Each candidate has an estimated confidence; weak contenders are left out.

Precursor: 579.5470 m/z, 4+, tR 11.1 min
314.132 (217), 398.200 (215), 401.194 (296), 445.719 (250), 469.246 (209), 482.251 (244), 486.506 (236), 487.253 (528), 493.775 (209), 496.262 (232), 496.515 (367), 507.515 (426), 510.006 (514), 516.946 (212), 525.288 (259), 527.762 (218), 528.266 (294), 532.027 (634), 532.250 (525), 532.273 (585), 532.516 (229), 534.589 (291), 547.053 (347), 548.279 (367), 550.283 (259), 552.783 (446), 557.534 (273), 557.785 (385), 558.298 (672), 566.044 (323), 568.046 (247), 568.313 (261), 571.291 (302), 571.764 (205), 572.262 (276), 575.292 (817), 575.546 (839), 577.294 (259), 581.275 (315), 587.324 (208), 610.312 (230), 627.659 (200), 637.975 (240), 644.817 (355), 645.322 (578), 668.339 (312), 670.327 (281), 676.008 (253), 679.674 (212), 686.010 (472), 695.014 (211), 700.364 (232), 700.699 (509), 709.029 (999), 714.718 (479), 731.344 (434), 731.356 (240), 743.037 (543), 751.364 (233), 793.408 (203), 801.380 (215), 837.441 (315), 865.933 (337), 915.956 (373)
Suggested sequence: [Acetyl]-MESRGKSASSPKPDTKVPQATA, probability 90%
Theoretical neutral mass: 2314.1587 Da
Error: +0.1 ppm
Explained intensity: 30%
Stretches of unproven order: E2-K6, S7-S10, P11-K12, P13-T15, P18-A20, T21-A22
Ion assignments: b20+++ = 709.029, prec-NH3++++ M+1 = 575.546, prec-NH3++++ = 575.292, y5 = 487.253, b10++ = 532.250, y21+++ = 714.718, b12++ = 644.817, b15+++ = 534.589, b11-NH3++ = 572.262, y6-H2O = 568.313, b16+++ = 577.294, b6 = 731.356, b17+++ = 610.312, b15++ = 801.380, y5-H2O = 469.246, b11-H2O++ = 571.764

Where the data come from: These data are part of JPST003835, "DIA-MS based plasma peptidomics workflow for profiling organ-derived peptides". Origin (species): Mus musculus. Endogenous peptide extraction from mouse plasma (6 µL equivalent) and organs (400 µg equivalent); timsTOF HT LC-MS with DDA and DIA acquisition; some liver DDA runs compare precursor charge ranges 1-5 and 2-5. The sample: material: cerebellum; extract: endogenous peptide extract. There was no protease digestion in this experiment. Instrument | timsTOF HT.